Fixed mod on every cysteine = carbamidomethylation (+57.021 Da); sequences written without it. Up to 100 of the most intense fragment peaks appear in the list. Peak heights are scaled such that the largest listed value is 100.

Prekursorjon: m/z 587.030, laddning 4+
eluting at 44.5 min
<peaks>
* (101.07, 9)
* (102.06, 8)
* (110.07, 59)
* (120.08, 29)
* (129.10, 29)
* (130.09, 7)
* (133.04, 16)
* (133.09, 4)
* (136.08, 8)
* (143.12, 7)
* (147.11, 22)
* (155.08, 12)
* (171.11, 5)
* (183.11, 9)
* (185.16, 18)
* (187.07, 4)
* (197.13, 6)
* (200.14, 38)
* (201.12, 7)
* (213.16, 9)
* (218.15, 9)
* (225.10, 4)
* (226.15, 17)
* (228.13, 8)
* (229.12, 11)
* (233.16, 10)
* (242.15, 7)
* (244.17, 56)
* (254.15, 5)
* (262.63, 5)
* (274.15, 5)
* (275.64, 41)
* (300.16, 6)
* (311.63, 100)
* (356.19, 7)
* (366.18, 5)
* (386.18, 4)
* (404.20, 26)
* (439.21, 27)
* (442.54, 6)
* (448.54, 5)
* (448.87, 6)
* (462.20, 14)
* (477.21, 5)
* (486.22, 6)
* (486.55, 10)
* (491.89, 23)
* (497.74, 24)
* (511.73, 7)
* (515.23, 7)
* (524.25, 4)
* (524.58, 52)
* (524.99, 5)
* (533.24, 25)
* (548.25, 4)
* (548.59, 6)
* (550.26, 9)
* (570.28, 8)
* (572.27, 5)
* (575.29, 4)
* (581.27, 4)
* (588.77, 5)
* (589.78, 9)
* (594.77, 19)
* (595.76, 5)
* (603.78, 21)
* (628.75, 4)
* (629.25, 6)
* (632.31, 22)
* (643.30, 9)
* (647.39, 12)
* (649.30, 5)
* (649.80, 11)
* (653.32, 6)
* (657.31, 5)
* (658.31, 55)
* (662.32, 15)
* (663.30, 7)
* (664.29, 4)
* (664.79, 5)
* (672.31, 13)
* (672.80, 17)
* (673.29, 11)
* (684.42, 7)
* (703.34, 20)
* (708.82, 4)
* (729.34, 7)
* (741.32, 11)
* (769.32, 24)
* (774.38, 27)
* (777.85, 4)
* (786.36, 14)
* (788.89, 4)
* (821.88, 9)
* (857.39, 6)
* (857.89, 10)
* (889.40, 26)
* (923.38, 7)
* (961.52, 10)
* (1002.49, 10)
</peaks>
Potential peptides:
- NIQLDFPGVPSHLDAAVECPK with a potassium ion in place of a proton (+37.956 Da) (unlocalised) (90%)
Source protein: Hemopexin (hpxb, A0A1S3MVQ2)
Species: Salmo salar
Observed mass: 2344.091 Da
Fragment matches: 101.07 (imm(Q)) | 102.06 (imm(E)) | 110.07 (imm(H)) | 120.08 (imm(F)) | 129.10 (y1-H2O) | 130.09 (y1-NH3) | 133.04 (imm(C(cam))) | 147.11 (y1) | 200.14 (a2) | 226.15 (y2-H2O) | 228.13 (b2) | 242.15 (internal-AAV) | 244.17 (y2) | 254.15 (internal-PGV) | 300.16 (internal-LDA) | 356.19 (b3) | 366.18 (internal-HLD) | 386.18 (y3-H2O) | 404.20 (y3) | 515.23 (y4-H2O) | 533.24 (y4) | 550.26 (internal-PSHLD) | 570.28 (y10++) | 575.29 (y16+++) | 632.31 (y5) | 653.32 (y12-H2O++) | 662.32 (y12++) | 663.30 (b12-H2O++) | 672.31 (b12++) | 672.80 (b12++ M+1) | 703.34 (y6) | 774.38 (y7) | 777.85 (b14-NH3++) | 786.36 (b14++) | 788.89 (y15++) | 821.88 (b15++) | 889.40 (y8) | 1002.49 (y9)

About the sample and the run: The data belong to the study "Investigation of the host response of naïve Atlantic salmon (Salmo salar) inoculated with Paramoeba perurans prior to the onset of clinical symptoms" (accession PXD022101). The sample was prepared from Salmo salar. The sample: material: blood serum. The protease here was trypsin. The peptide ions were fragmented by HCD; the mass spectrometer was Q Exactive.